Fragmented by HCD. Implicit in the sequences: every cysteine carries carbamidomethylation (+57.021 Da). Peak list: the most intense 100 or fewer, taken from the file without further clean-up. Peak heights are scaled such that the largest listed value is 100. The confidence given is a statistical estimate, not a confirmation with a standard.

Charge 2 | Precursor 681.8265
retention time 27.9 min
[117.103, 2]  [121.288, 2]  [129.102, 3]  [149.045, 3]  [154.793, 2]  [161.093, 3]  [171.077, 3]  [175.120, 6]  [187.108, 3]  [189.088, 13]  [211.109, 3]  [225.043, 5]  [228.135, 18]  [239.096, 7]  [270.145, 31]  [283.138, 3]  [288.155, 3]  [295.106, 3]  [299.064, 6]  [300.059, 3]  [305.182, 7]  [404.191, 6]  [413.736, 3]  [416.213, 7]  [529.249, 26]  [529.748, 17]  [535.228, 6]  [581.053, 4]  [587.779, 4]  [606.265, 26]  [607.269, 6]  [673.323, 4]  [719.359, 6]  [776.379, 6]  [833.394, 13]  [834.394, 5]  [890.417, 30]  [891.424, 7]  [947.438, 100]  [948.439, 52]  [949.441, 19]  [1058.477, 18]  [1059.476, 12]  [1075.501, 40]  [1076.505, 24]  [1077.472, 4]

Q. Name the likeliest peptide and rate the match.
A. {"TSVQGGGGLAMNDR": "99%"}

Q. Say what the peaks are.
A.
161.093: a2
171.077: b2-18
175.120: y1
187.108: SV internal
189.088: b2
228.135: VQ internal
270.145: b3-18
288.155: b3
404.191: y3
416.213: b4
529.249: y11-18^2
529.748: y11-18^2+i
535.228: y4
587.779: y12^2
606.265: y5
607.269: y5+i
673.323: parent-17^2
719.359: y6
776.379: y7
833.394: y8
834.394: y8+i
890.417: y9
891.424: y9+i
947.438: y10
948.439: y10+i
949.441: y10+2i
1058.477: y11-17
1059.476: y11-17+i
1075.501: y11
1076.505: y11+i

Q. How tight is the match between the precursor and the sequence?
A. Theoretical m/z = 681.8252, thus error = +2.0 ppm.

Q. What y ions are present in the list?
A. y1, y3, y4, y5, y6, y7, y8, y9, y10, y11 and y12.

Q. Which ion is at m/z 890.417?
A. Peak at m/z 890.417, assigned y9: the last 9 residues (GGGLAMNDR), charge 1+.

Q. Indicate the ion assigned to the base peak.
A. Identity of m/z 947.438: y10 - the last 10 residues (GGGGLAMNDR), charge 1+.